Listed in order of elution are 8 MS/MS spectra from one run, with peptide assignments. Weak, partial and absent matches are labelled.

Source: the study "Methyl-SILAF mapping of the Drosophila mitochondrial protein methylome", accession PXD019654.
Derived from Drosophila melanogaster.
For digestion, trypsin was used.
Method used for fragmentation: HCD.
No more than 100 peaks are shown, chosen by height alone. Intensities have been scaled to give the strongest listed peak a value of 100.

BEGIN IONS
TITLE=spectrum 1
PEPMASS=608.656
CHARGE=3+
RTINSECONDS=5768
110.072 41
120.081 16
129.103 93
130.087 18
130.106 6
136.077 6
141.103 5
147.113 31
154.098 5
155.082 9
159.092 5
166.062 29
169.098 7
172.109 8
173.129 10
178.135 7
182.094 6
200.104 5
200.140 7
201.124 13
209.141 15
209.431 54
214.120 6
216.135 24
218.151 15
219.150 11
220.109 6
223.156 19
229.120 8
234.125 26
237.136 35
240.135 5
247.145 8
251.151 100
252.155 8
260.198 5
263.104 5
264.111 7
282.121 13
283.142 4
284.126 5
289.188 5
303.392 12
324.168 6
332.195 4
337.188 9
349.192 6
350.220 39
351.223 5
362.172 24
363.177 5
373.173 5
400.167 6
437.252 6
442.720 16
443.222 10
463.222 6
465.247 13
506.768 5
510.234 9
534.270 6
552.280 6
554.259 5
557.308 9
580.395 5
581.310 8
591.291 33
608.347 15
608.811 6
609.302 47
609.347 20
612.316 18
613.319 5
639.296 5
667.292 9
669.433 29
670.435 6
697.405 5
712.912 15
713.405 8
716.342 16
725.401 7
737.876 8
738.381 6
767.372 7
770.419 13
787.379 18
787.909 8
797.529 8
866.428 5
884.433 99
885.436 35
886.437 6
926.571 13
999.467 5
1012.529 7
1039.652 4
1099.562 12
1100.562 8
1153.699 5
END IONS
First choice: LHVFDISKPAC(+57.02)D(-18.01)GLAAK (0.85)
What each peak is: 110.072: imm(H); 120.081: imm(F); 129.103: y1-H2O; 130.087: y1-NH3; 130.106: y1-H2O+i; 147.113: y1; 200.140: y2-H2O; 201.124: y2-NH3; 218.151: y2; 223.156: a2; 251.151: b2; 252.155: b2+i; 289.188: y3; 350.220: b3; 351.223: b3+i; 362.172: internal VFD; 363.177: internal VFD+i; 442.720: y9^2; 443.222: y9^2+i; 463.222: internal FDIS; 506.768: y10^2; 612.316: b5; 613.319: b5+i; 697.405: a6; 716.342: y7; 725.401: b6; 737.876: y14^2; 738.381: y14^2+i; 787.379: y8; 866.428: y9-H2O; 884.433: y9; 885.436: y9+i; 886.437: y9+2i; 1012.529: y10; 1099.562: y11; 1100.562: y11+i

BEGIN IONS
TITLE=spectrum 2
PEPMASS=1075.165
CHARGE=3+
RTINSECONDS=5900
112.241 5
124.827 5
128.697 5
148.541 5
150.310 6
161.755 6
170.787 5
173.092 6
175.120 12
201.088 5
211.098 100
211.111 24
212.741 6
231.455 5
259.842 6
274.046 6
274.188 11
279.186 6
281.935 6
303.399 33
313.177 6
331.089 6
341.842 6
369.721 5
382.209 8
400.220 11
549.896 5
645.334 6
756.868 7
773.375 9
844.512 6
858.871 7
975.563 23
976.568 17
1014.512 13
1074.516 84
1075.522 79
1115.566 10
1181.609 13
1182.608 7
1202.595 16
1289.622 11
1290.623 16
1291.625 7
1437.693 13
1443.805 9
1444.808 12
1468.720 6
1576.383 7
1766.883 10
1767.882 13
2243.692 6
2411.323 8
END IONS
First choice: GAVTAVKDQGHC(+57.02)GSC(+57.02)WAFSSTGALEGQHFR with an M+2 precursor (0.60)
What each peak is: 175.120: y1; 382.209: b5-H2O; 400.220: b5; 773.375: y6; 1014.512: y9; 1115.566: y10; 1202.595: y11; 1289.622: y12; 1290.623: y12+i; 1291.625: y12+2i

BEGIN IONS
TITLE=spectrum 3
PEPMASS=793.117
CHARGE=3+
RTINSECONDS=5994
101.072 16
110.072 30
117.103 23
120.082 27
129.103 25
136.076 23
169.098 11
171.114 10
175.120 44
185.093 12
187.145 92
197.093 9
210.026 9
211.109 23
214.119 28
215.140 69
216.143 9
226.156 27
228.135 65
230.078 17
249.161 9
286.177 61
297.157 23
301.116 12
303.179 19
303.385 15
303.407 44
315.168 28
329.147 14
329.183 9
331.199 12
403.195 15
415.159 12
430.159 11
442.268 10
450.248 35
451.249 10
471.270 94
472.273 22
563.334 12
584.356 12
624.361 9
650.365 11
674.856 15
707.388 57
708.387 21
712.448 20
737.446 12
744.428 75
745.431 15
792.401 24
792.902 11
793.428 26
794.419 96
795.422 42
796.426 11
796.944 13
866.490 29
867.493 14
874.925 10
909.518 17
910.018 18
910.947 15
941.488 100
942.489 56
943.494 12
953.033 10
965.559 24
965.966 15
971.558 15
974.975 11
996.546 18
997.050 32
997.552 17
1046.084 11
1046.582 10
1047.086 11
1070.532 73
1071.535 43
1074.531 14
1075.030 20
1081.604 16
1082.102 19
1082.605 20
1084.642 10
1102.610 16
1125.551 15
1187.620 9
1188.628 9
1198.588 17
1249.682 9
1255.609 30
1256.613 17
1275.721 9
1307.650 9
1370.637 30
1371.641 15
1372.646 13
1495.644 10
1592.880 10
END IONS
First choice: TLAVSSPKPFVFHVELHRPSK with an M+1 precursor (0.99)
What each peak is: 110.072: imm(H); 120.082: imm(F); 129.103: y1-H2O; 187.145: a2; 215.140: b2; 216.143: b2+i; 286.177: b3; 331.199: y3; 624.361: y5; 737.446: y6; 796.944: y13^2; 866.490: y7; 867.493: y7+i; 909.518: y15^2; 910.018: y15^2+i; 953.033: y16^2; 965.559: y8; 996.546: y17^2; 997.050: y17^2+i; 997.552: y17^2+2i; 1046.084: y18^2; 1046.582: y18^2+i; 1047.086: y18^2+2i; 1081.604: y19^2; 1082.102: y19^2+i; 1082.605: y19^2+2i; 1102.610: y9; 1249.682: y10; 1592.880: y13

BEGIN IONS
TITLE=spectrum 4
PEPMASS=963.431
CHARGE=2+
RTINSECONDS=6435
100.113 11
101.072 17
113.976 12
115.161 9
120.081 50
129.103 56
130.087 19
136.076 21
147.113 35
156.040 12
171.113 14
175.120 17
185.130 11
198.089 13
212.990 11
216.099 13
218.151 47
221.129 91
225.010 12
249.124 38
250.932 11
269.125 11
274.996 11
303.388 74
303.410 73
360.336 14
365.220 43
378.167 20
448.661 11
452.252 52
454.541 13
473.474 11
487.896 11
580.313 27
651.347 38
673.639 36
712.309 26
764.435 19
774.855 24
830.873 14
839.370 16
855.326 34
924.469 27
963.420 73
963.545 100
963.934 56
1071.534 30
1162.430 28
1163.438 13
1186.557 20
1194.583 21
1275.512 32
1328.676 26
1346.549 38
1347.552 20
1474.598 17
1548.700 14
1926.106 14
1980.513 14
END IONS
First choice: TFEAD(-18.01)GHDFC(+57.02)LAQSFAK (0.85)
What each peak is: 101.072: imm(Q); 120.081: imm(F); 129.103: y1-H2O; 130.087: y1-NH3; 147.113: y1; 185.130: internal LA; 198.089: internal QS-H2O; 216.099: internal QS; 218.151: y2; 221.129: a2; 249.124: b2; 365.220: y3; 378.167: b3; 452.252: y4; 580.313: y5; 651.347: y6; 764.435: y7; 774.855: y14^2; 839.370: y15^2; 855.326: b8; 924.469: y8; 1071.534: y9; 1162.430: b10; 1163.438: b10+i; 1186.557: y10; 1275.512: b11; 1346.549: b12; 1347.552: b12+i; 1474.598: b13; 1548.700: y14

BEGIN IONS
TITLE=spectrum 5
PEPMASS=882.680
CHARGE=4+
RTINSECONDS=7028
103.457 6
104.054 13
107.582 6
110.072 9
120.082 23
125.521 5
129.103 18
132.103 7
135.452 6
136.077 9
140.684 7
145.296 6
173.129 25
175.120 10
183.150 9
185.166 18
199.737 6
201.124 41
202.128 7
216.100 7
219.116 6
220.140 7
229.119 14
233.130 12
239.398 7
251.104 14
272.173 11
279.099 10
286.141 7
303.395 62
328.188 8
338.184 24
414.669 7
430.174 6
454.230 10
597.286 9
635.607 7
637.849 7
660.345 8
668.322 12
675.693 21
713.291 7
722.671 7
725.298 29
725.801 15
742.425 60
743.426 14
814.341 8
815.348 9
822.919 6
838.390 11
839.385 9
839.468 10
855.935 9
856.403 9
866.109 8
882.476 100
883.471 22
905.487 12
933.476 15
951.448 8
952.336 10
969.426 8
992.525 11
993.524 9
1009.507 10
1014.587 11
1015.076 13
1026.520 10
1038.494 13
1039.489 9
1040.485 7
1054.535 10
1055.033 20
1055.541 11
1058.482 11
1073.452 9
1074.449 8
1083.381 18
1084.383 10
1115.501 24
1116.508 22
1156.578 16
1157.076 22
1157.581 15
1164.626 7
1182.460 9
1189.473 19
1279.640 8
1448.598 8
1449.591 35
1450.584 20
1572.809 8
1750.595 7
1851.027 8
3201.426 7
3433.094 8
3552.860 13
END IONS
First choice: SQMHLASTMAGVGFGNAGVHLC(+57.02)HGLSYPISGNVR with an M+2 precursor (0.55) / SQMHLASTMAGVGFGN(+0.98)AGVHLC(+57.02)HGLSYPISGNVR with an M+1 precursor (0.35)
The 1 Da shift has two readings: isotope or deamidation.
What each peak is (first sequence): 104.054: imm(M); 110.072: imm(H); 120.082: imm(F); 136.077: imm(Y); 175.120: y1; 216.100: b2; 597.286: b5; 668.322: b6; 742.425: y7; 743.426: y7+i; 838.390: b8-H2O; 856.403: b8; 905.487: y8; 933.476: y17^2; 969.426: b9-H2O; 992.525: y9; 993.524: y9+i; 1054.535: y20^2; 1055.033: y20^2+i; 1055.541: y20^2+2i; 1058.482: b10; 1115.501: b11; 1116.508: b11+i; 1156.578: y22^2; 1157.076: y22^2+i; 1157.581: y22^2+2i; 1572.809: y14

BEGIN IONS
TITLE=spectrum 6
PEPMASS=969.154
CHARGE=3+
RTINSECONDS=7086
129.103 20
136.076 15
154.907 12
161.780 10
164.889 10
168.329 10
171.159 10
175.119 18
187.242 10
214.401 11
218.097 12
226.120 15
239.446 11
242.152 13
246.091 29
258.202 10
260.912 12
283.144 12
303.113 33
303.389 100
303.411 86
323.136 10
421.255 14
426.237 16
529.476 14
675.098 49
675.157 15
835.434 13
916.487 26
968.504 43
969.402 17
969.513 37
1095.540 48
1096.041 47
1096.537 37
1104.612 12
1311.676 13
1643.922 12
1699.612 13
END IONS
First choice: NMGLQGIPPSAFYSEPNKHLGEDFVR with an M+2 precursor (0.90)
What each peak is: 136.076: imm(Y); 175.119: y1; 218.097: a2; 246.091: b2; 303.113: b3; 421.255: y3; 835.434: y7; 1095.540: y19^2; 1096.041: y19^2+i; 1096.537: y19^2+2i; 1311.676: y11

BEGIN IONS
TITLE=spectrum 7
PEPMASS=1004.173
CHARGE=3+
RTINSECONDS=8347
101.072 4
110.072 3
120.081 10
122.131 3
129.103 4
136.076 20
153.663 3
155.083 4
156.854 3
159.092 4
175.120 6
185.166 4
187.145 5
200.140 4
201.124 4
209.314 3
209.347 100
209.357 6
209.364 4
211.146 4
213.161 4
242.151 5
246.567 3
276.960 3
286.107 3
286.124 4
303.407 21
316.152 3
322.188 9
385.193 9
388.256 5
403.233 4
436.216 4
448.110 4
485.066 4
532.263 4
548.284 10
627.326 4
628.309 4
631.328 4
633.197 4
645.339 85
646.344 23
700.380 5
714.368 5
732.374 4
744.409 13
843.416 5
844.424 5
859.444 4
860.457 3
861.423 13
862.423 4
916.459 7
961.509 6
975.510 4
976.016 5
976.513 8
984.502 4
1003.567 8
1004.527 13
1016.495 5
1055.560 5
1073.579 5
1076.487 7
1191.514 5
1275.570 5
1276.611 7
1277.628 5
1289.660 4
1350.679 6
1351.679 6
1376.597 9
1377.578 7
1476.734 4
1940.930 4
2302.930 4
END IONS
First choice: IVPGMVFTVEP(+15.99)GIYIGQDC(+57.02)GDVPPEFR with an M+2 precursor (0.75) / IVPGM(+15.99)VFTVEPGIYIGQDC(+57.02)GDVPPEFR with an M+2 precursor (0.10)
The doubt is over which residue is modified.
What each peak is (first sequence): 101.072: imm(Q); 120.081: imm(F); 136.076: imm(Y); 175.120: y1; 185.166: a2; 213.161: b2; 286.124: internal PGM; 322.188: y2; 385.193: internal VPGM; 532.263: internal PGMVF; 548.284: y4; 627.326: y5-H2O; 628.309: y5-NH3; 645.339: y5; 646.344: y5+i; 744.409: b7; 859.444: y7; 916.459: y8; 1055.560: b10-H2O; 1073.579: b10; 1076.487: y9; 1191.514: y10; 1376.597: y12

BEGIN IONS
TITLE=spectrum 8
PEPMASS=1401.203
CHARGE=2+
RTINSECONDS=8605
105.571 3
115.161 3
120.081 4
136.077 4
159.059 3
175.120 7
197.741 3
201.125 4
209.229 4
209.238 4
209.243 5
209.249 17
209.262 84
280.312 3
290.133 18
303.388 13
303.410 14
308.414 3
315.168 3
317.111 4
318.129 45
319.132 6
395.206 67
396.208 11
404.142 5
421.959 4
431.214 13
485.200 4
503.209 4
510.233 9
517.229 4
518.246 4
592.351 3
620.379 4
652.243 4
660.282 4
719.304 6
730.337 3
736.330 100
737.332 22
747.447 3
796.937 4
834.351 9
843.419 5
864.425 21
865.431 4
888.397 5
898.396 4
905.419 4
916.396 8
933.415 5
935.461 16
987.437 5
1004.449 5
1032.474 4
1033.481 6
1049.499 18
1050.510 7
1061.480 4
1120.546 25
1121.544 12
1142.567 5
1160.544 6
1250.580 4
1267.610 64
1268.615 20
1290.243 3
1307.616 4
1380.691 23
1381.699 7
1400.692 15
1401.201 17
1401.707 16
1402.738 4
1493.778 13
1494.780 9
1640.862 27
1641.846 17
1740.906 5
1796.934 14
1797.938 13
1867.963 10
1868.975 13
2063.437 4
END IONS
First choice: MWISNSDVAGVFLIFANAKPEDGYR with an M+1 precursor (0.99)
What each peak is: 120.081: imm(F); 136.077: imm(Y); 175.120: y1; 201.125: internal IS; 290.133: a2; 315.168: internal ISN; 317.111: internal NSD; 318.129: b2; 319.132: b2+i; 395.206: y3; 396.208: y3+i; 404.142: internal SNSD; 431.214: b3; 510.233: y4; 518.246: b4; 719.304: y6-NH3; 736.330: y6; 737.332: y6+i; 834.351: b7; 864.425: y7; 865.431: y7+i; 905.419: a8; 916.396: b8-NH3; 933.415: b8; 935.461: y8; 987.437: b9-NH3; 1004.449: b9; 1032.474: y9-NH3; 1033.481: a10; 1049.499: y9; 1050.510: y9+i; 1061.480: b10; 1120.546: y10; 1121.544: y10+i; 1160.544: b11; 1250.580: y11-NH3; 1267.610: y11; 1268.615: y11+i; 1307.616: b12; 1380.691: y12; 1381.699: y12+i; 1400.692: parent^2; 1401.201: parent^2+i; 1401.707: parent^2+2i; 1493.778: y13; 1494.780: y13+i; 1640.862: y14; 1796.934: y16; 1797.938: y16+i; 1867.963: y17; 1868.975: y17+i